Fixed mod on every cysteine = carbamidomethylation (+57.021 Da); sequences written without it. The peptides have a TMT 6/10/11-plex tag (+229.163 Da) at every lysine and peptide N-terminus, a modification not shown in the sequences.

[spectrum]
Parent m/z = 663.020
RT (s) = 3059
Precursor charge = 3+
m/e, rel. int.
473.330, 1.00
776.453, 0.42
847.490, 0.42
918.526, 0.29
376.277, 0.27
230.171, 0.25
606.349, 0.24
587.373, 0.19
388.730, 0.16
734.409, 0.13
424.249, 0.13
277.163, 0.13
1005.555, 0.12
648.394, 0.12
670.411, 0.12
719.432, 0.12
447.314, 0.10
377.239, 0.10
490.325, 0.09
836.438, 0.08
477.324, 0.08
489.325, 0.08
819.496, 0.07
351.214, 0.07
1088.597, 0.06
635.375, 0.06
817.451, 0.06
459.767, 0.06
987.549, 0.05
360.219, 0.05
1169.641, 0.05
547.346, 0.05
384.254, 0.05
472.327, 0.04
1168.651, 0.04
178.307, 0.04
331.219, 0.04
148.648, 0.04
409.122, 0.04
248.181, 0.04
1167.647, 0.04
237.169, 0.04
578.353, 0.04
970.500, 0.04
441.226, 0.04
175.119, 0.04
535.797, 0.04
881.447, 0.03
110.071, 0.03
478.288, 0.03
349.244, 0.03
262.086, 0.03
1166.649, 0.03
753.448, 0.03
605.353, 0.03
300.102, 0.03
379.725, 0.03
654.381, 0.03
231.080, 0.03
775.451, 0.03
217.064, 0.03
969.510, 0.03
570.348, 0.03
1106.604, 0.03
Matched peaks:
m/z 376.277: y1+ +K
m/z 473.330: y2+ +P
m/z 237.169: y2++
m/z 587.373: y3+ +N
m/z 734.409: y4+ +M[+15.9949]
m/z 881.447: y5+ +M[+15.9949]
m/z 441.226: y5++
m/z 377.239: b1+ +F
m/z 490.325: b2+ +I
m/z 547.346: b3+ +G
m/z 648.394: b4+ +T
m/z 719.432: b5+ +A
m/z 776.453: b6+ +G
m/z 847.490: b7+ +A
m/z 918.526: b8+ +A
m/z 1005.555: b9+ +S
m/z 1106.604: b10+ +T
m/z 570.348: y3-NH3+
m/z 670.411: y4-CH4SO+
m/z 817.451: y5-CH4SO+
m/z 987.549: b9-H2O+
m/z 1088.597: b10-H2O+
m/z 349.244: a1+
m/z 819.496: a7+
m/z 262.086: int(M[+15.9949]N)
m/z 409.122: int(M[+15.9949]M[+15.9949]N)
m/z 230.171: intact tag
Potential peptides:
1. FIGTAGAASTM[+15.9949]M[+15.9949]NPK (99%)
Molecular formula: C80[13C]8H145N19[15N]2O26S2 | Theoretical neutral mass: 1986.0320 Da | Share of listed intensity explained: 66% | Cleavages seen: 14 of 14 | Neutral mass: 1986.038 Da | Order not fixed by the main ion series: none

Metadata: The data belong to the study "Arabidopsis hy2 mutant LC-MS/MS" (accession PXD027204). Sample origin: Arabidopsis thaliana. Proteins were cut into peptides with trypsin. Acquired on Orbitrap Fusion Lumos with HCD.